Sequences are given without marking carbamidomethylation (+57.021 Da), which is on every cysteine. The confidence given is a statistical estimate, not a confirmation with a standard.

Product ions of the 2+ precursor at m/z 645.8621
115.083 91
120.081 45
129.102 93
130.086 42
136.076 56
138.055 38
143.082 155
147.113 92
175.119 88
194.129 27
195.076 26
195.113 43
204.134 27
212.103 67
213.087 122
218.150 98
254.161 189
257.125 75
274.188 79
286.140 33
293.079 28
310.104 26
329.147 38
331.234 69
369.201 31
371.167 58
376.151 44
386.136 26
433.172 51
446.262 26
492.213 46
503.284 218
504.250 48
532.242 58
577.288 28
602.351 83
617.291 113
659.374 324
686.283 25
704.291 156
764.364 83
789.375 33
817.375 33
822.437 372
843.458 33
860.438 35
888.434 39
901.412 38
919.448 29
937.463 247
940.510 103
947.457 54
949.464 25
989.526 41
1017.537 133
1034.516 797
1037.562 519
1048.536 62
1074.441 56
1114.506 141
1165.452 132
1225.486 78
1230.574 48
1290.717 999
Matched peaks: 175.119: y1, 274.188: y2, 843.458: y7, 940.510: y8, 1037.562: y9, 254.161: b2, 1017.537: b9, 1290.717: precursor
Possible sequences: {"PRPPPITEEVR": "99%"}
Modified residues: none; Formula: C57H95N17O17; From protein: Protein FAM154B (g.17427, A0A1B6FNK7); Observed mass: 1289.710 Da; Specificity: one end was not made by the enzyme; Order not shown by the fragments: P1-R2, P5-E9

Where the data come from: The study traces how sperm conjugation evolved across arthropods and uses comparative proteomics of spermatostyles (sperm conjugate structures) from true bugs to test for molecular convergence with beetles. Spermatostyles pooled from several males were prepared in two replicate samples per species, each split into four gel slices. Experimental condition: organism: Cuerna striata; material: spermatostyles (pooled from several males); extract: SDS-PAGE gel slice, in-gel tryptic digest; fraction: gel slice 3. Peptides were produced with trypsin as the protease. Instrument used: Orbitrap Fusion Lumos.